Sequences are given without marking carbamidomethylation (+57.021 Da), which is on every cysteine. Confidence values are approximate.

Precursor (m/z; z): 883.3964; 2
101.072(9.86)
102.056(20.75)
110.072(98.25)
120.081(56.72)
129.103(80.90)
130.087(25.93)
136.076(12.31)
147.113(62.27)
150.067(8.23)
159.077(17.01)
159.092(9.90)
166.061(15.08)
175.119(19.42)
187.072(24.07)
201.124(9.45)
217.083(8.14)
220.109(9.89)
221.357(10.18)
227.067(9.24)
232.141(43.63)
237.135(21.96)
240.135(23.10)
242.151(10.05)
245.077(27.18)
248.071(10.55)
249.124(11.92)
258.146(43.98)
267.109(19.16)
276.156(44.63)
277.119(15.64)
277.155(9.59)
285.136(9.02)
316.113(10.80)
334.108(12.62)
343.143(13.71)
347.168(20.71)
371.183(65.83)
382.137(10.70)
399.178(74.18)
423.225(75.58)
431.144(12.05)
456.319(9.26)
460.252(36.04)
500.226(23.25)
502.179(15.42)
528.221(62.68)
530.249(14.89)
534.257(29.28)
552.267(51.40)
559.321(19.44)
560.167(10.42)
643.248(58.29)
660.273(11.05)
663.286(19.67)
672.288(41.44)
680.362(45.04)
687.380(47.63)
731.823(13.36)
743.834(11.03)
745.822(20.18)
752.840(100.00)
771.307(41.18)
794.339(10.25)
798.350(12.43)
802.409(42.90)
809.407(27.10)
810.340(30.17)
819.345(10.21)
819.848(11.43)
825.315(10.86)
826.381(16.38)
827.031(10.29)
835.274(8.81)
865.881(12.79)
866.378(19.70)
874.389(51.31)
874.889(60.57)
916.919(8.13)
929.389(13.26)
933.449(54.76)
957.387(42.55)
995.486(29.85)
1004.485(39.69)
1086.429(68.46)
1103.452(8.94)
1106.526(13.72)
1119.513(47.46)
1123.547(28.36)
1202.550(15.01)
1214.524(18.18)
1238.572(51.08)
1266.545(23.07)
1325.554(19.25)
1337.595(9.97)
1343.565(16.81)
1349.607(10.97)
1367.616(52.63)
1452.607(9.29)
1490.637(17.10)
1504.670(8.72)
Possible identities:
1. GGFHEDQWEKEFEK, 0.99
Modifications: none; Theoretical neutral mass: 1764.7744 Da; Error: +2.2 ppm; Share of listed intensity explained: 68%; Bond coverage: 12 of 13; Source protein: Tetratricopeptide repeat protein 4 (TTC4, O95801); Position in protein: 28-41; Measured neutral mass: 1764.778 Da; Residues the ladder does not order: none
Fragment annotation:
  147.113 y1
  276.156 y2
  423.225 y3
  552.267 y4
  680.362 y5
  809.407 y6
  995.486 y7
  1123.547 y8
  1238.572 y9
  1367.616 y10
  1504.670 y11
  752.840 y11^2
  826.381 y12^2
  399.178 b4
  528.221 b5
  643.248 b6
  771.307 b7
  957.387 b8
  1086.429 b9
  1214.524 b10
  1343.565 b11
  672.288 b11^2
  1490.637 b12
  745.822 b12^2
  810.340 b13^2
  129.103 y1-H2O
  130.087 y1-NH3
  258.146 y2-H2O
  534.257 y4-H2O
  1106.526 y8-NH3
  1349.607 y10-H2O
  743.834 y11-H2O^2
  1325.554 b11-H2O
  663.286 b11-H2O^2
  371.183 a4
  500.226 a5
  929.389 a8
  874.389 prec-H2O^2
  874.889 prec-NH3^2
  217.083 internal ED-CO
  227.067 internal ED-H2O
  245.077 internal ED
  249.124 internal EF-CO
  267.109 internal HE
  277.119 internal EF
  285.136 internal FH
  382.137 internal HED
  101.072 Imm-Q
  102.056 Imm-E
  110.072 Imm-H
  120.081 Imm-F
  159.092 Imm-W

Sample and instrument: The specimen is from Homo sapiens. For digestion, trypsin was used. Note that fragmentation was by HCD.